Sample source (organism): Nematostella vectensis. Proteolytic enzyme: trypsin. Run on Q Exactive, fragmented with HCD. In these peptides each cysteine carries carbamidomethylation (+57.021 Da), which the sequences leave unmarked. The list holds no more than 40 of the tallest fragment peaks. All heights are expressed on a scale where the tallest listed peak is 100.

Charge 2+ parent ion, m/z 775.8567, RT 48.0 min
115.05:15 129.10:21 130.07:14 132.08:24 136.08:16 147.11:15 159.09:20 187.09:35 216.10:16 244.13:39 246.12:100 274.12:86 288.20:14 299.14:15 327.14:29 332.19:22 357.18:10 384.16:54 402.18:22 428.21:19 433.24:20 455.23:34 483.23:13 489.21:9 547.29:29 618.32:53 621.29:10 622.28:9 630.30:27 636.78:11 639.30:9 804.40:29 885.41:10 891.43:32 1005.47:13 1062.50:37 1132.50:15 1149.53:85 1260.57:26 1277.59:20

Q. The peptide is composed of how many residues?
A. Its length is 14 residues.

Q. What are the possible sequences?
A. SWQSGNSWANTGQK
Estimated confidence: 99%

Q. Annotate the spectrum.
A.
- y1-H2O, 129.10
- y1, 147.11
- W immonium, 159.09
- internal-QS, 216.10
- a2, 246.12
- b2, 274.12
- y3, 332.19
- b3, 402.18
- y4, 433.24
- b4, 489.21
- y5, 547.29
- y6, 618.32
- y12-H2O++, 630.30
- y12++, 639.30
- y7, 804.40
- y8, 891.43
- y9, 1005.47
- y10, 1062.50
- y11-NH3, 1132.50
- y11, 1149.53
- y12-NH3, 1260.57
- y12, 1277.59

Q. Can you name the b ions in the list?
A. b2, b3 and b4.

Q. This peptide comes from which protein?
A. 3CxxC-type domain-containing protein (NEMVEDRAFT_v1g80734, A7RGQ8), residues 21 to 34.